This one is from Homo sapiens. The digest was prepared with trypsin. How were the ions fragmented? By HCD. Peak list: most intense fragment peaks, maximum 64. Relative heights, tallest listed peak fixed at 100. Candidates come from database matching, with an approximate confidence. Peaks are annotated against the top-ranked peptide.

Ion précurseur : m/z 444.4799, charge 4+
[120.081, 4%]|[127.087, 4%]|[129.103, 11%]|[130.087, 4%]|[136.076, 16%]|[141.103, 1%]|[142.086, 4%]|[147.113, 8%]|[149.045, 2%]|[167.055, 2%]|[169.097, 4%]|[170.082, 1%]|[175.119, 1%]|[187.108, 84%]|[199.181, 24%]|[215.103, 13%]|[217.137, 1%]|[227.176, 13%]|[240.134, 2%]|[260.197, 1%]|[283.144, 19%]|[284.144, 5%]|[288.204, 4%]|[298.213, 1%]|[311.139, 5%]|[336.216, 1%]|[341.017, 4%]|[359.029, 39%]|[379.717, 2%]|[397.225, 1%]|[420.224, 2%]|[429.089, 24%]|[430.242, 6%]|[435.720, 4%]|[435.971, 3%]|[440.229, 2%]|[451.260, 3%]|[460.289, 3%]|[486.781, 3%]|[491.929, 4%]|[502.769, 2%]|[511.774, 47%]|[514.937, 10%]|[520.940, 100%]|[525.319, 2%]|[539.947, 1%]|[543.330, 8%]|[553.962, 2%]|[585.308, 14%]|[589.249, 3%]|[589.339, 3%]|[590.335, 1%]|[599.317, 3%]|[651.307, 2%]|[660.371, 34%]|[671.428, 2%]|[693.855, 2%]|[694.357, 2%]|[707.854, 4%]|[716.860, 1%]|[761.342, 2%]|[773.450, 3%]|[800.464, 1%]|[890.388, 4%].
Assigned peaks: 147.11 [y1] | 260.20 [y2] | 543.33 [y4] | 671.43 [y5] | 336.22 [y5^2] | 800.46 [y6] | 451.26 [y7^2] | 486.78 [y8^2] | 491.93 [y12^3] | 520.94 [y13^3] | 553.96 [y14^3] | 215.10 [b2] | 129.10 [y1-H2O] | 130.09 [y1-NH3] | 525.32 [y4-H2O] | 187.11 [a2] | 397.23 [int. PWL] | 430.24 [int. VSSR]
Putative peptide: DVSSREEATEKPWLK (99%)
Modified residues: none
Formula: C77H123N21O27
Error: +0.4 ppm
Share of listed intensity explained: 43%
Protein's organism: Homo sapiens
Neutral mass: 1773.890 Da
Residues the ladder does not order: S4-E7, P12-W13